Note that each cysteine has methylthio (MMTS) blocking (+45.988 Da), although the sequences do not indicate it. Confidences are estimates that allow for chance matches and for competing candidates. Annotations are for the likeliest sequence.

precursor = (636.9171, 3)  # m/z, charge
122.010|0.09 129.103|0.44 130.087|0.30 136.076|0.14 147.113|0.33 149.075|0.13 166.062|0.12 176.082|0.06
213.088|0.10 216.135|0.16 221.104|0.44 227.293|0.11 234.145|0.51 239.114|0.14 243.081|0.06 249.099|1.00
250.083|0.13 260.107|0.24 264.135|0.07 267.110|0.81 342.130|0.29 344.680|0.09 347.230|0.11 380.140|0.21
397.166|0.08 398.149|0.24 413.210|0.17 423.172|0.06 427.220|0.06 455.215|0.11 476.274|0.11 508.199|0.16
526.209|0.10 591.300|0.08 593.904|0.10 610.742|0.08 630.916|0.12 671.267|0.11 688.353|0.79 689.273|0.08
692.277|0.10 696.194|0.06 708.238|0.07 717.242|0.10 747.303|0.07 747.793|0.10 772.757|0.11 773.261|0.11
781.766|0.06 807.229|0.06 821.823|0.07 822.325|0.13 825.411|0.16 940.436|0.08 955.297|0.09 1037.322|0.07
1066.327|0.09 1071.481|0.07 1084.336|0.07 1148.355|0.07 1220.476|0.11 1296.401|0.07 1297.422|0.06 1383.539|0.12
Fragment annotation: 147.113: y1 +K; 234.145: y2 +S; 347.230: y3 +I; 476.274: y4 +E; 591.300: y5 +D; 688.353: y6 +P; 344.680: y6++; 825.411: y7 +H; 413.210: y7++; 940.436: y8 +D; 1071.481: y9 +M; 1220.476: y10 +C; 610.742: y10++; 1383.539: y11 +Y; 692.277: y11++; 821.823: y13++ +MQ; 593.904: y14+++ +H; 267.110: b2 +EH; 398.149: b3 +M; 526.209: b4 +Q; 689.273: b5 +Y; 1084.336: b8 +CMD; 717.242: b11++ +HPD; 781.766: b12++ +E; 129.103: y1-H2O; 130.087: y1-NH3; 216.135: y2-H2O; 747.303: y12-H2O++; 747.793: y12-NH3++; 249.099: b2-H2O; 380.140: b3-H2O; 508.199: b4-H2O; 671.267: b5-H2O; 1066.327: b8-H2O; 708.238: b11-H2O++; 772.757: b12-H2O++; 239.114: a2; 630.916: prec-H2O+++; 213.088: int PD; 260.107: int MQ; 342.130: int PDE; 397.166: int HMQ; 423.172: int MQY; 455.215: int PDEI; 136.076: imm. Y; 773.261: b12-H2O++ isotope; 822.325: y13++ isotope
Putative IDs:
- EHMQYCMDHPDEISK (0.99)
Modifications: only the fixed ones
Monoisotopic mass: 1907.7311 Da
Mass error: -0.8 ppm
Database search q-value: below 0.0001
Measured neutral mass: 1907.729 Da
Order not fixed by the main ion series: none

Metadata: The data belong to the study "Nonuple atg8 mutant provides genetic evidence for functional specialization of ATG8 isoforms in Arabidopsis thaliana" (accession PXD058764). Organism(s): Arabidopsis thaliana. Sample details: strain: Col-0; material: seedlings, 7-day-old; extract: streptavidin pull-down of biotinylated proteins, on-bead trypsin digest. Digestion of the proteins employed trypsin. Fragmentation was carried out by HCD, with Orbitrap Exploris 480 as the instrument.